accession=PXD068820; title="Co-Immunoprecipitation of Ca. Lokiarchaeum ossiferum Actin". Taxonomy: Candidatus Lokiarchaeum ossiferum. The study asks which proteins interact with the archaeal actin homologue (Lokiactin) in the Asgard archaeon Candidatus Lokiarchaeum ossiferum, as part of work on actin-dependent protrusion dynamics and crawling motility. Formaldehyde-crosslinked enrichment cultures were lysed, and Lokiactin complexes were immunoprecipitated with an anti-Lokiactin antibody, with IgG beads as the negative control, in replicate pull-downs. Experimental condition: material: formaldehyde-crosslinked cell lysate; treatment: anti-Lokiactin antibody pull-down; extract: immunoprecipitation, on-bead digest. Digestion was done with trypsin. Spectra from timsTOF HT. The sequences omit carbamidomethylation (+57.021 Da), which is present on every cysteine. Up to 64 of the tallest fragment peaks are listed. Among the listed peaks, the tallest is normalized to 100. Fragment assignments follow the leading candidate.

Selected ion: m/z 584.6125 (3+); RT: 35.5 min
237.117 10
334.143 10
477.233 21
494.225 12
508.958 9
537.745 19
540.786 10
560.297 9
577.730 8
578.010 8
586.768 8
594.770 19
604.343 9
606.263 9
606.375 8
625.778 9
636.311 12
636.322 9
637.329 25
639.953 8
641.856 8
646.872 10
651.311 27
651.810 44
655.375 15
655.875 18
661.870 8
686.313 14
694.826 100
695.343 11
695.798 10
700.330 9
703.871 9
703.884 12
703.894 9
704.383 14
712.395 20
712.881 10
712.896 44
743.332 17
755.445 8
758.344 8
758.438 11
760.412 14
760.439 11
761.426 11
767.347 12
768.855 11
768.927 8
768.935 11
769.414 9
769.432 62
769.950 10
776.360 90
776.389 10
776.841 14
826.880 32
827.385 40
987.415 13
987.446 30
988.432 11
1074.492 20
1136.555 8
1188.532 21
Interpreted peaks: {"477.233": "y4", "606.263": "y5 +E", "743.332": "y6 +H", "987.446": "y8 +PF", "494.225": "y8^2+", "1074.492": "y9 +S", "537.745": "y9^2+", "1188.532": "y10 +N", "594.770": "y10^2+", "651.311": "y11^2+ +I", "694.826": "y12^2+ +S", "776.360": "y13^2+ +Y", "826.880": "y14^2+ +T", "686.313": "y12-NH3^2+", "767.347": "y13-H2O^2+", "827.385": "y14^2+ M+1"}
Suggested sequence: VTYSINSPFHEDQSK, 99%
Precursor mass error: -0.3 ppm; Intensity explained: 43%; Cleavages seen: 10 of 14; Protein match: 30S ribosomal protein S4 (NEF87_004553, A0ABY6HXL4); Residues: 150-164; Species: Candidatus Lokiarchaeum; Precursor neutral mass: 1750.816 Da